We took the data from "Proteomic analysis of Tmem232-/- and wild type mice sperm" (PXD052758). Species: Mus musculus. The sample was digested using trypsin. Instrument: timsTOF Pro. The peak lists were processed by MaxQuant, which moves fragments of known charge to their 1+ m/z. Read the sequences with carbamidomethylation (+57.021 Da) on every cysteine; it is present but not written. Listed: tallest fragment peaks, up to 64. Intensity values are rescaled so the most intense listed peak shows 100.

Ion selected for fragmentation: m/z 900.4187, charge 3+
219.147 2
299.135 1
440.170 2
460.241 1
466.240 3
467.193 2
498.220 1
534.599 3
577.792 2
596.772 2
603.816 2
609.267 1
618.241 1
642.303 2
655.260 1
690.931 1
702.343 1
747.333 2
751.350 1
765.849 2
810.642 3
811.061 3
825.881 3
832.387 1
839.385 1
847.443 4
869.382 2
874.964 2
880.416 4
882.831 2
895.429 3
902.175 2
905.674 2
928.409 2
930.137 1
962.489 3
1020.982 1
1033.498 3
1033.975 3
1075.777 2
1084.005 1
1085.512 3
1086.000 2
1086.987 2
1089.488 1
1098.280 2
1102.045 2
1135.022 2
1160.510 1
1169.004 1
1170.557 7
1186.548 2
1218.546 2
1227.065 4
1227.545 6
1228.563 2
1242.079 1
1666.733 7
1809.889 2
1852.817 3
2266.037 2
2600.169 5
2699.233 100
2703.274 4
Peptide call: VFGETTNSLSVAWDHADGPVQQYR and a sodium ion in place of a proton (+21.982 Da), position not fixed by the fragments (about even)
Measured neutral mass: 2698.234 Da
Fragment annotation: 466.240 [y3]; 847.443 [y7]; 1033.498 [y9]; 1170.557 [y10]; 747.333 [y12++]; 832.387 [y14++]; 1227.065 [y22++]; 2600.169 [y23]; 1666.733 [b15]; 869.382 [b16++]; 1852.817 [b17]; 1218.546 [y22-NH3++]; 219.147 [a2]; 2699.233 [parent]